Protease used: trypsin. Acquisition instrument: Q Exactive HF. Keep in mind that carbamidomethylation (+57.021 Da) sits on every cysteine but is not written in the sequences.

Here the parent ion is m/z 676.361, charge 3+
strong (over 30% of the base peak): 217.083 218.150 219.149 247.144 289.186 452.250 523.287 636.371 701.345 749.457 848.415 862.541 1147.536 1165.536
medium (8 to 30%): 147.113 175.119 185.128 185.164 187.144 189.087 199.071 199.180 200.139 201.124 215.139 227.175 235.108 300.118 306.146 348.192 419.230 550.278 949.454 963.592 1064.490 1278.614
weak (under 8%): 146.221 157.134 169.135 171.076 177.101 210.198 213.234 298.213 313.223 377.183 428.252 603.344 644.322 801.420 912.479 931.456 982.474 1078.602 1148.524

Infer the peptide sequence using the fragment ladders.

At charge 3+, a precursor m/z of 676.361 gives a neutral mass of 2026.061 Da.

y-ion series, C-terminus onward, starting at 19.018 (water plus a proton):
y1 147.113: +128.095 = K
y2 218.150: +71.037 = A
y3 289.186: +71.036 = A
y4 452.250: +163.064 = Y
y5 523.287: +71.037 = A
y6 636.371: +113.084 = L/I
y7 749.457: +113.086 = L/I
y8 862.541: +113.084 = L/I
y9 963.592: +101.051 = T
y10 1078.602: +115.010 = D
Final y -> MH+: 948.47 = a gap (residues unknown)

The b ladder begins at 1.007 (a proton) and is read from the N-terminus:
b2 200.139: +199.132 = a gap, perhaps A + K
b3 313.223: +113.084 = L/I
b4 428.252: +115.029 = D
b6 644.322: +216.070 = a gap, perhaps D + T, or E + S
b7 701.345: +57.023 = G
b8 848.415: +147.070 = F
b9 949.454: +101.039 = T
b10 1064.490: +115.036 = D
b11 1165.536: +101.046 = T
b12 1278.614: +113.078 = L/I

So far the sequence reads [199.132]LD[216.070]GFTDTLLLAYAAK, with masses in place of the unread parts. Read L as L or I.

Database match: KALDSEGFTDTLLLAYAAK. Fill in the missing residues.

199.132: KA, 199.132 by calculation
216.070: SE, 216.075 by calculation
Total: 2026.062 Da calculated, 2026.061 Da from the precursor.

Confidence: secure, 99%
Ions assigned: y1 at 147.113; AL-CO internal at 157.134; AL internal at 185.128; TL-CO internal at 187.144; SE-CO internal at 189.087; SE-H2O internal at 199.071; LL-CO internal at 199.180; b2 at 200.139; y2-NH3 at 201.124; TL internal at 215.139; SE internal at 217.083; y2 at 218.150; LL internal at 227.175; AY internal at 235.108; y3 at 289.186; LLA internal at 298.213; GFT internal at 306.146; b3 at 313.223; LAY internal at 348.192; AYAA internal at 377.183; LAYA internal at 419.230; b4 at 428.252; y4 at 452.250; y5 at 523.287; y6 at 636.371; b6 at 644.322; b7 at 701.345; y7 at 749.457; b8 at 848.415; y8 at 862.541; b9-H2O at 931.456; b9 at 949.454; y9 at 963.592; b10 at 1064.490; y10 at 1078.602; b11-H2O at 1147.536; b11 at 1165.536; b12 at 1278.614